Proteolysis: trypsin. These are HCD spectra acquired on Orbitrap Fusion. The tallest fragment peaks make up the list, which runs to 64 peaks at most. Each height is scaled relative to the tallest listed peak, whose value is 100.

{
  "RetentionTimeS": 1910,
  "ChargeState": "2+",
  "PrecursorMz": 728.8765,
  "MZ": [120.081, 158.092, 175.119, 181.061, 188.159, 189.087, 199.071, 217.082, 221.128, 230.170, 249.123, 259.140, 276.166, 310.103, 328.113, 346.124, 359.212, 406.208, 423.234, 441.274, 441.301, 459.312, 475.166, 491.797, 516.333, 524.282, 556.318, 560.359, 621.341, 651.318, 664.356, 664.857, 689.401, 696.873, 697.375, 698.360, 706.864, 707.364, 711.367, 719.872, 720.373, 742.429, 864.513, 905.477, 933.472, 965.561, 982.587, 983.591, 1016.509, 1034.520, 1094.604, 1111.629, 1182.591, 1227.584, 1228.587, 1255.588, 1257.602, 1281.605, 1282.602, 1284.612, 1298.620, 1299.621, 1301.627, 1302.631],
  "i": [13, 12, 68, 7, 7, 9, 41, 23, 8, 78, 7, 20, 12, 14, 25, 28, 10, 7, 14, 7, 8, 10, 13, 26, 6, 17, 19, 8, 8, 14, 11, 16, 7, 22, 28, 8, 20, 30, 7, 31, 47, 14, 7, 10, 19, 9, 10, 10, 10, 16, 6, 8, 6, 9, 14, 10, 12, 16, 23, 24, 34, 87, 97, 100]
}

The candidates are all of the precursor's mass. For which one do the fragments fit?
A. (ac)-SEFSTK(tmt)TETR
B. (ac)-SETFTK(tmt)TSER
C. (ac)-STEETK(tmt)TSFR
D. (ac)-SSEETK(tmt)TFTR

Result: D, (ac)-SSEETK(tmt)TFTR. b and y ions matched in the spectrum: 3 for A, 2 for B, 2 for C and 15 for D.

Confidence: 0.99
Peaks accounted for: 120.081 [immonium F], 158.092 [y1-NH3], 175.119 [y1], 189.087 [a2], 199.071 [b2-H2O], 217.082 [b2], 221.128 [int. TF-CO], 230.170 [whole tag], 249.123 [int. TF], 259.140 [y2-NH3], 276.166 [y2], 328.113 [b3-H2O], 346.124 [b3], 406.208 [y3-NH3], 423.234 [y3], 441.274 [y5^2+], 441.301 [int. TK(tmt)-H2O], 459.312 [int. TK(tmt)], 475.166 [b4], 491.797 [y6^2+], 524.282 [y4], 556.318 [y7^2+], 560.359 [int. TK(tmt)T], 664.356 [y9^2+], 664.857 [y9^2+ isotope], 689.401 [int. ETK(tmt)T], 719.872 [p-H2O^2+], 720.373 [p-H2O^2+ isotope], 864.513 [y5-NH3], 905.477 [a6], 933.472 [b6], 965.561 [y6-NH3], 982.587 [y6], 983.591 [y6 isotope], 1016.509 [b7-H2O], 1034.520 [b7], 1094.604 [y7-NH3], 1111.629 [y7]